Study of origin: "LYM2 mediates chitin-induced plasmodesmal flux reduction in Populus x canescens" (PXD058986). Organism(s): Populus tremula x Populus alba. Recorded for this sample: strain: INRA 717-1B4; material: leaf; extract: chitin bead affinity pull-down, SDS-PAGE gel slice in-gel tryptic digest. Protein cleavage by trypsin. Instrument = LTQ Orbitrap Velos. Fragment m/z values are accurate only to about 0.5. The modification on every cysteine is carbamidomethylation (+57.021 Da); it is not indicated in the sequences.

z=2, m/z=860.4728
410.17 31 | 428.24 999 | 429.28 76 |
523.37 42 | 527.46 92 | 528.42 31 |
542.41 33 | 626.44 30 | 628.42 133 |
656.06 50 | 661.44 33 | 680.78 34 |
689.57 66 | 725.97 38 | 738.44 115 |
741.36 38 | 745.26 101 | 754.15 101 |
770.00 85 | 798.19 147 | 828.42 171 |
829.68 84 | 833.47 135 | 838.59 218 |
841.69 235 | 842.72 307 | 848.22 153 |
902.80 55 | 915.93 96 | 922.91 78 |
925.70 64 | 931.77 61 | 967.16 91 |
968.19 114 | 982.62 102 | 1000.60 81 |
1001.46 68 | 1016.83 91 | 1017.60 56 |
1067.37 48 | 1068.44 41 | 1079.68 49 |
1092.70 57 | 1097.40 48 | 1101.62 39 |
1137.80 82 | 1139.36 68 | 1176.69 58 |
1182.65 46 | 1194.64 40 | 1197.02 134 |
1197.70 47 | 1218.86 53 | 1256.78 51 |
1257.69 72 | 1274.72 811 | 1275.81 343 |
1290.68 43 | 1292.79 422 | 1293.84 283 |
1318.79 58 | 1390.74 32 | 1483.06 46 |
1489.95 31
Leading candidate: (fo)-GQPVLNTGSPITVPVGR - 0.90
PTMs: formylation on the N-terminus | Elemental formula: C75H126N22O24 | Mass error: -0.3 ppm | Backbone bonds with an ion: 10 of 16 | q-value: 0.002 | Order not shown by the fragments: G1-Q2, P3-V4, P10-I11, P14-R17
Peak assignments:
410.17: b4
428.24: y4
429.28: y4+i
523.37: b5
527.46: y5
528.42: y5+i
542.41: y11(2+)
628.42: y6
656.06: y13(2+)
738.44: b7
754.15: y15(2+)
838.59: y8
925.70: y9
982.62: y10
1092.70: b11
1176.69: b12-NH3
1197.70: y12
1274.72: b13-H2O
1275.81: b13-H2O+i
1292.79: b13
1293.84: b13+i
1489.95: y15-NH3